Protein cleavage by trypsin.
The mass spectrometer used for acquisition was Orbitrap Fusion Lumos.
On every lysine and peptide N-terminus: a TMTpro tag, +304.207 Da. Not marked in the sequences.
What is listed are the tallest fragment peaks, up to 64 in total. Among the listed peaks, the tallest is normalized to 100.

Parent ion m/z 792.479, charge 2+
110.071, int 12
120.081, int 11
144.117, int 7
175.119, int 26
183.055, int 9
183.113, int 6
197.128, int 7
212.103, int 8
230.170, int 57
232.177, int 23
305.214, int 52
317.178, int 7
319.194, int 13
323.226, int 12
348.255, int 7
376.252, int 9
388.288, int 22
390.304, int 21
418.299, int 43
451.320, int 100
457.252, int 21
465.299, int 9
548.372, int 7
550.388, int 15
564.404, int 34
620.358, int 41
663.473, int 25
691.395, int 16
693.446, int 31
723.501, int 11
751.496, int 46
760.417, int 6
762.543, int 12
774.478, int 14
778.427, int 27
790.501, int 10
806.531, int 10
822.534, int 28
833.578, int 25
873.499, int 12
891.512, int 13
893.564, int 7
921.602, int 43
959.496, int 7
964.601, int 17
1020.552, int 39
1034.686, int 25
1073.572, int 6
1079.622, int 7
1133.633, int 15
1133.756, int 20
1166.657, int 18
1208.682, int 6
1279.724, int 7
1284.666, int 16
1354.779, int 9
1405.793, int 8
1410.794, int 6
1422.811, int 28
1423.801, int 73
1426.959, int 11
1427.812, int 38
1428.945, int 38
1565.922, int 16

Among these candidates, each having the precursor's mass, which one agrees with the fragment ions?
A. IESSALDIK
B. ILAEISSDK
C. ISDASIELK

C: ISDASIELK.

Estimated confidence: 99%
What each peak is:
* 451.320 = y(1)
* 305.214 = tag ion
* 418.299 = b(1)
* 620.358 = b(3)
* 1020.552 = b(7)
* 564.404 = y(2)
* 693.446 = y(3)
* 778.427 = b(5)
* 390.304 = a(1)
* 1166.657 = y(8)
* 964.601 = y(6)
* 691.395 = b(4)
* 1133.633 = b(8)
* 891.512 = b(6)
* 873.499 = b(6)-18
* 806.531 = y(4)
* 1079.622 = y(7)
* 893.564 = y(5)
* 760.417 = b(5)-18